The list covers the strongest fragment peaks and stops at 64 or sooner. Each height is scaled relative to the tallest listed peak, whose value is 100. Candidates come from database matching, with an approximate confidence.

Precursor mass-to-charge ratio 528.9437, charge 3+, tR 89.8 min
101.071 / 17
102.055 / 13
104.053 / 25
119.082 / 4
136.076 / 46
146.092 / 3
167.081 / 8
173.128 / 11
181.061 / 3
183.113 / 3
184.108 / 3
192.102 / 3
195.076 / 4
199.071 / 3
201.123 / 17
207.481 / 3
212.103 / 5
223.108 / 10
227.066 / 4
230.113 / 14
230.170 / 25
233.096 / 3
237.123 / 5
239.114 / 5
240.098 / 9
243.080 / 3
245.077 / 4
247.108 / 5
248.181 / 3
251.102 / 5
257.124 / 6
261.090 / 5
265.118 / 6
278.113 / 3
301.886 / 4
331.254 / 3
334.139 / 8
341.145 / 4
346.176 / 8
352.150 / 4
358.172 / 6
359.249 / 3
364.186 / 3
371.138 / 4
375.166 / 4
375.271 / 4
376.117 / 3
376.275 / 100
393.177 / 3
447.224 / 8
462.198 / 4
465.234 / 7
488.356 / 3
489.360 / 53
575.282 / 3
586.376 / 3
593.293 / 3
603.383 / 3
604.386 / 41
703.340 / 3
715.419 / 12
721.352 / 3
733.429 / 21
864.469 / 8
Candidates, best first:
1. LSYTQQMEDLK[TMT6plex], 99%
Mods: a TMT 6/10/11-plex tag on K11; Bonds covered: 9 of 10; Protein match: Myosin-6 (Myh6, Q02566); Residues: 1308-1318; Taxon: Mus musculus
What each peak is:
y1	376.275
y2	489.360
immonium Y	136.076
y3	604.386
tag ion	230.170
immonium M	104.053
y4	733.429
immonium Q	101.071
b2	201.123
int TQ	230.113
immonium E	102.055
y4-H2O	715.419
a2	173.128
int SY-CO	223.108
int SYT-H2O	334.139
y5	864.469
b4-H2O	447.224
b3-H2O	346.176
b4	465.234
int TQQ	358.172
int QQ	257.124
int YT	265.118
int TQ-H2O	212.103
int YT-H2O	247.108
int SY	251.102
int YT-CO	237.123
int ME	261.090
int SYT	352.150
int ED-H2O	227.066
int YTQ-H2O	375.166
int ED	245.077
b5-H2O	575.282
int ME-CO	233.096
b5	593.293
y3-H2O	586.376
b2-H2O	183.113
int YTQ	393.177
int MED	376.117
int ME-H2O	243.080
y1-NH3	359.249
b6-H2O	703.340
b6	721.352
b3	364.186

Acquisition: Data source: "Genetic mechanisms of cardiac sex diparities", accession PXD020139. The sample under study is from Mus musculus. Sample conditions: material: heart; mixed conditions: sexes and strains or genotypes in one TMT set; fraction: 3. Enzyme used for proteolysis: trypsin. Fragmentation was carried out by HCD, with Q Exactive HF as the instrument.